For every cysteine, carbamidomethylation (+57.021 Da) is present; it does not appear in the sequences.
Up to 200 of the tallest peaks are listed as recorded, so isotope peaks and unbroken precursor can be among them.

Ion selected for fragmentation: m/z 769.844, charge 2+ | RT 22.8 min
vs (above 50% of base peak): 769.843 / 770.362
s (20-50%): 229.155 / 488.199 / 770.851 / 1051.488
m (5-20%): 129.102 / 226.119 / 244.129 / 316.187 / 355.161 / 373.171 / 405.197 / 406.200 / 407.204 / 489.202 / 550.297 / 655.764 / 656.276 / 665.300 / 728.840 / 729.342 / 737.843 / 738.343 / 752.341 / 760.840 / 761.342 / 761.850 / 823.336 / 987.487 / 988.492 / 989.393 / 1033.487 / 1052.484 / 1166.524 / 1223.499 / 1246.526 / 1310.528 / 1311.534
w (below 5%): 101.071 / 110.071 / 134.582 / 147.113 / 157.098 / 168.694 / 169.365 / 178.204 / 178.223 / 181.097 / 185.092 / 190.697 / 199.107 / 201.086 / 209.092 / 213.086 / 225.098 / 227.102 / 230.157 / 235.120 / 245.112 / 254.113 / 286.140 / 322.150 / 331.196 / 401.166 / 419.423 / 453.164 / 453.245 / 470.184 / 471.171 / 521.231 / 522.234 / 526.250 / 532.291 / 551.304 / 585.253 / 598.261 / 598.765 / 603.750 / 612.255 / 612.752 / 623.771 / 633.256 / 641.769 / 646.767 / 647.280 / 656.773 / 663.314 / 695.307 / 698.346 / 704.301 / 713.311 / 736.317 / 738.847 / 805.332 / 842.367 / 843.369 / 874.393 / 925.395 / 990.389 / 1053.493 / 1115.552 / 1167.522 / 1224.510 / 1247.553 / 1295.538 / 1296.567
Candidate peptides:
#1 DKEDPQEM[Oxidation]PHSPL | 0.99
Modifications: oxidation on M8
Chemical formula: C64H99N17O25S
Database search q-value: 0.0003
Observed mass: 1537.673 Da
Specificity: one end was not made by the enzyme
Labelled peaks:
imm(Q): 101.071
imm(H): 110.071
int. SP-CO: 157.098
int. SP: 185.092
int. DP: 213.086
int. HS: 225.098
b2-H2O: 226.119
b2-NH3: 227.102
y2: 229.155
y2 13C: 230.157
int. PH: 235.120
b2: 244.129
y3: 316.187
int. PHS: 322.150
b3-H2O: 355.161
b3: 373.171
y4: 453.245
b4-H2O: 470.184
b4-NH3: 471.171
b4: 488.199
b4 13C: 489.202
y9++: 526.250
y5-H2O: 532.291
y5: 550.297
y5 13C: 551.304
b5: 585.253
b10-NH3++: 603.750
b10++: 612.255
b10++ 13C: 612.752
b11-H2O++: 646.767
b11++: 655.764
b11++ 13C: 656.276
b11++ 13C2: 656.773
b6-H2O: 695.307
b12++: 704.301
b6: 713.311
int. PQEM[Oxidation]PH: 736.317
precursor-CH4SO++: 737.843
precursor-CH4SO++ 13C: 738.343
precursor-CH4SO++ 13C2: 738.847
precursor-H2O++: 760.840
precursor-NH3++: 761.342
precursor-NH3++ 13C: 761.850
precursor++: 769.843
b7: 842.367
b7 13C: 843.369
b8-CH4SO: 925.395
y9-CH4SO: 987.487
y9-CH4SO 13C: 988.492
b8: 989.393
b8 13C: 990.389
y9-H2O: 1033.487
y9: 1051.488
y9 13C: 1052.484
y9 13C2: 1053.493
y10: 1166.524
y10 13C: 1167.522
b10: 1223.499
b10 13C: 1224.510
b11-CH4SO: 1246.526
y11: 1295.538
b11: 1310.528
b11 13C: 1311.534

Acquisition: Recorded for this sample: run type: standard; material: synthetic tryptic peptide pool. Precursors were fragmented using HCD; instrument: Orbitrap Fusion ETD. Material: synthetic peptides.